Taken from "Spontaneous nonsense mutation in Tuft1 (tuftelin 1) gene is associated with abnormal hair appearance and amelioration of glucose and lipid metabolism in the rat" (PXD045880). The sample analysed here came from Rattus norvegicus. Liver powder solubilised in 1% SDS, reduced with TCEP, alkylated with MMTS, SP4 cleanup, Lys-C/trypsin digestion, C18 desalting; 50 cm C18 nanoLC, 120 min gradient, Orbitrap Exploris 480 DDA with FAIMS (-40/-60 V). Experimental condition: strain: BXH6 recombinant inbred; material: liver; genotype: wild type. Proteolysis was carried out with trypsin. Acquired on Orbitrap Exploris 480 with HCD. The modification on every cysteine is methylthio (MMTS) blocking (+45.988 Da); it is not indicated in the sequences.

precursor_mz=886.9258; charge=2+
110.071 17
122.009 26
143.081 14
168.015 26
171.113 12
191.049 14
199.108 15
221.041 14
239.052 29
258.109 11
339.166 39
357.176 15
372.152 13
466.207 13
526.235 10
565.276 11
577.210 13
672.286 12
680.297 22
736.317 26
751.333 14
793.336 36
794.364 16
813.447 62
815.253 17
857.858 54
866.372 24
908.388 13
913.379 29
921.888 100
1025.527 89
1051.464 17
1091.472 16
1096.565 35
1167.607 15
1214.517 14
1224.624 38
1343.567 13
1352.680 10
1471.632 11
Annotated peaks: y7 (813.45) | y9 (1025.53) | y10 (1096.57) | y11 (1167.61) | y12 (1224.62) | y14 (1352.68)
Rank 1: LCASGAGAAPDPAVEEIR
Probability correct: 90%
Calculated mass: 1771.8233 Da
Precursor error: +7.7 ppm
Cleavages seen: 6 of 17
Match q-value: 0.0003
From protein: Cytosolic Fe-S cluster assembly factor NUBP1 (Nubp1, Q5I0L4)
Protein positions: 30-47
Organism: Rattus norvegicus
Measured neutral mass: 1771.837 Da